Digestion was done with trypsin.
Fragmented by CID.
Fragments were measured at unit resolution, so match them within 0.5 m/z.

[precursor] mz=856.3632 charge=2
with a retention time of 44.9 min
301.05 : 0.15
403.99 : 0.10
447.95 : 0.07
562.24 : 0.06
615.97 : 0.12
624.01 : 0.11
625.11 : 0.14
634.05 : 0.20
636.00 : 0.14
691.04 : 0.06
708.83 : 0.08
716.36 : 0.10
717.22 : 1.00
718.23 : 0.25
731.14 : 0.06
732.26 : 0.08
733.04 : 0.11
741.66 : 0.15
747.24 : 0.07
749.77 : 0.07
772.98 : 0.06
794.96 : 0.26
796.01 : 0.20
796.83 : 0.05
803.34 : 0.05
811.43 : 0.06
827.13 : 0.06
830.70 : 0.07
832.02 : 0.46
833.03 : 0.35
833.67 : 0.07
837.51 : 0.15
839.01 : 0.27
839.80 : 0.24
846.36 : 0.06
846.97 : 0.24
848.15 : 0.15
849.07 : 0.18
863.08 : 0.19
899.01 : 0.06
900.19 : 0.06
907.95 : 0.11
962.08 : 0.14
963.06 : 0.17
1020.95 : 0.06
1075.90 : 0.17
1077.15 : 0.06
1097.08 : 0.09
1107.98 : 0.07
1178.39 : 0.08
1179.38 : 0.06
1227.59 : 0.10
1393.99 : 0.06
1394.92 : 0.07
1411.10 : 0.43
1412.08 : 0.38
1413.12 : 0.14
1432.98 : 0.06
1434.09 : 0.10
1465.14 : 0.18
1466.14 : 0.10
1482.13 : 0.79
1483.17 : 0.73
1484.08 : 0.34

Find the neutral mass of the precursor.
1710.712 Da, i.e. (m/z − 1.00728) × 2.

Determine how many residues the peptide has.
The peptide has 17 residues.

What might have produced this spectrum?
YGQDATNVGDEGGFAPN (high)

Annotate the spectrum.
ion	m/z
y3	301.05
y4	447.95
y6	562.24
b6	636.00
y7	691.04
b7-NH3	733.04
b8-NH3	832.02
parent-H2O++	846.97
b8	849.07
y9	863.08
y10	962.08
b14	1411.10
b14 M+1	1412.08
b15	1482.13
b15 M+1	1483.17

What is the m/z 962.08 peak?
That peak, m/z 962.08, is y10: the last 10 residues (VGDEGGFAPN), charge 1+.

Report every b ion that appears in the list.
b6, b8, b14 and b15.

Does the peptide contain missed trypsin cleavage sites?
There are none.